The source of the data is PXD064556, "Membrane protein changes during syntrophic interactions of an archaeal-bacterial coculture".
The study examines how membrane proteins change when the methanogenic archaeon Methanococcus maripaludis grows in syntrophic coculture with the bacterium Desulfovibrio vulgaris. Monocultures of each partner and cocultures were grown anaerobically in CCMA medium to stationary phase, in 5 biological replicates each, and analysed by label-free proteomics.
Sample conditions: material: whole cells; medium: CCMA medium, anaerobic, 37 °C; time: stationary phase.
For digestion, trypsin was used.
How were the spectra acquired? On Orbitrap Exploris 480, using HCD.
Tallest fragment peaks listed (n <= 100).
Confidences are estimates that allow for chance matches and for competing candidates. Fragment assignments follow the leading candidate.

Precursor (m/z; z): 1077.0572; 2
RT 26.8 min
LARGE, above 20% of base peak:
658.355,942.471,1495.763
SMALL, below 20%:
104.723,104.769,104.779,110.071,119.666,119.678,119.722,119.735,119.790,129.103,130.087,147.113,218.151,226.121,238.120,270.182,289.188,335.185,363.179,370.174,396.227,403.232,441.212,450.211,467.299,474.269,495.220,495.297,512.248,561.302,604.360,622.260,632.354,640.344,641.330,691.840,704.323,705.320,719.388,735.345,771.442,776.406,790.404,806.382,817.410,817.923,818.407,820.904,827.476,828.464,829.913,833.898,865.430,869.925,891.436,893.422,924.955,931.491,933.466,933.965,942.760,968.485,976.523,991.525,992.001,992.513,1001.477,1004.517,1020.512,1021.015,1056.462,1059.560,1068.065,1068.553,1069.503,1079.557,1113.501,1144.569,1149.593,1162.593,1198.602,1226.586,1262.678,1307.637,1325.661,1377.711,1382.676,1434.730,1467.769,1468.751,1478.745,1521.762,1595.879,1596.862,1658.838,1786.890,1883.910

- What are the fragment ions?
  {"110.071": "imm(H)", "129.103": "y1-H2O", "130.087": "y1-NH3", "147.113": "y1", "218.151": "y2", "226.121": "internal PGA", "270.182": "b3", "289.188": "y3", "363.179": "internal PGAH", "370.174": "internal PSAN", "403.232": "y4", "441.212": "internal PSANA", "450.211": "internal PGAHS", "467.299": "a6", "474.269": "y5", "495.297": "b6", "512.248": "internal PSANAA", "561.302": "y6", "604.360": "a7", "632.354": "b7", "640.344": "y7-H2O", "641.330": "y7-NH3", "658.355": "y7", "691.840": "b15++", "719.388": "b8", "771.442": "y8", "776.406": "b9", "820.904": "y17-H2O++", "828.464": "y9", "829.913": "y17++", "865.430": "y18++", "891.436": "b10", "933.466": "y20-H2O++", "933.965": "y20-NH3++", "942.471": "y20++", "968.485": "b21++", "976.523": "a11", "991.525": "y10", "992.001": "y21++", "1004.517": "b11", "1020.512": "y22++", "1021.015": "y22++ isotope", "1068.553": "precursor-NH3++", "1149.593": "y12", "1162.593": "b13", "1262.678": "y13", "1307.637": "b14-H2O", "1325.661": "b14", "1377.711": "y14", "1382.676": "b15", "1434.730": "y15", "1467.769": "a16", "1495.763": "b16", "1521.762": "y16", "1786.890": "y19"}

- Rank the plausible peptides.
  1. LGVPGAHSGDLASYGLPSANAAK - almost certain, 99%

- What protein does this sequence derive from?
  High-affinity branched chain amino acid ABC transporter, periplasmic branched chain amino acid-binding protein (DVU_0547, Q72EN0, Nitratidesulfovibrio vulgaris), residues 30 to 52.

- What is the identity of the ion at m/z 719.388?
  The peak at m/z 719.388 comes from b8, that is, the first 8 residues (LGVPGAHS), charge 1+.

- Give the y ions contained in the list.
  y1, y2, y3, y4, y5, y6, y7, y8, y9, y10, y12, y13, y14, y15, y16, y17, y18, y19, y20, y21 and y22.

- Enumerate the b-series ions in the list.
  b3, b6, b7, b8, b9, b10, b11, b13, b14, b15, b16 and b21.